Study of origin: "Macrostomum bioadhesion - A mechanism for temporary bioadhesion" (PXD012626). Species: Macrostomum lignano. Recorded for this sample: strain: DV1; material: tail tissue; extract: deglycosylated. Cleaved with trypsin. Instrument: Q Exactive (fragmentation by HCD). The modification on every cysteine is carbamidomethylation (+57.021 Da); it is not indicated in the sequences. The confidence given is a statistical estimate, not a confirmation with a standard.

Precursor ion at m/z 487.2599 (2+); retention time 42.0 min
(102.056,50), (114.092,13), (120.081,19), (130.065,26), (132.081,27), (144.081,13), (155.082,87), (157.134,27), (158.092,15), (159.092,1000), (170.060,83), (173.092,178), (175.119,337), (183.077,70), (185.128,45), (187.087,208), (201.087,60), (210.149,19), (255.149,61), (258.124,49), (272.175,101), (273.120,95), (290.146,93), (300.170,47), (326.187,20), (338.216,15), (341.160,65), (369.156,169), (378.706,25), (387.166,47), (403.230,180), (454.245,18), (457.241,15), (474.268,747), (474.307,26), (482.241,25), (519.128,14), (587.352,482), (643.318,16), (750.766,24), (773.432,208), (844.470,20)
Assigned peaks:
mz,ion
175.119,y1
290.146,y2
403.230,y3
474.268,y4
587.352,y5
773.432,y6
844.470,y7
201.087,b2
387.166,b3
158.092,y1-17
273.120,y2-17
457.241,y4-17
378.706,y6-17^2+
183.077,b2-18
369.156,b3-18
482.241,b4-18
102.056,a1
173.092,a2
157.134,internal LA-28
185.128,internal LA
258.124,internal AW
272.175,internal WL-28
300.170,internal WL
159.092,imm. W
Best hit: EAWLAIDR
Estimated confidence: secure, 99%
Close rivals: none found
Theoretical neutral mass: 972.5029 Da; Mass error: +2.4 ppm; Intensity explained: 84%; Bonds covered: 7 of 7; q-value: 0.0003